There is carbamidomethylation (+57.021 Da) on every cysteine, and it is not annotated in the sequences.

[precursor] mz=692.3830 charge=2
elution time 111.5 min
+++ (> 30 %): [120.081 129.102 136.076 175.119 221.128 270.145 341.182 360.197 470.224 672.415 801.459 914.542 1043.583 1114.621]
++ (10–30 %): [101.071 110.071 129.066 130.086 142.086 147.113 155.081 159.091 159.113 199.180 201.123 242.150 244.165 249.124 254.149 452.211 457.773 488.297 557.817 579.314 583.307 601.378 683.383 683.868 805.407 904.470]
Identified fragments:
  175.119 y1
  360.197 y3
  488.297 y4
  601.378 y5
  672.415 y6
  801.459 y7
  914.542 y8
  457.773 y8 2+
  1043.583 y9
  1114.621 y10
  557.817 y10 2+
  142.086 b1
  270.145 b2
  341.182 b3
  470.224 b4
  583.307 b5
  452.211 b4-H2O
  242.150 a2
  683.383 prec-H2O 2+
  683.868 prec-NH3 2+
  101.071 imm. Q
Top candidate: (fo)-LQAEIEALKGQR, probability 0.90
PTMs: formylation on the N-terminus
Monoisotopic mass: 1382.7518 Da
Intensity explained: 60%
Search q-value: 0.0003
Protein match: Keratin, type II cytoskeletal 8 (Krt8, P11679)
Residues: 323-334
Observed mass: 1382.751 Da
Residues whose order the peaks leave open: G10-Q11

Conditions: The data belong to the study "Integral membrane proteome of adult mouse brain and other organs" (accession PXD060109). The biological material was derived from Mus musculus. The sample: genotype: wild type; material: intestine; extract: integral membrane fraction (carbonate-extracted); time: adult. Peptides were generated by digestion with trypsin.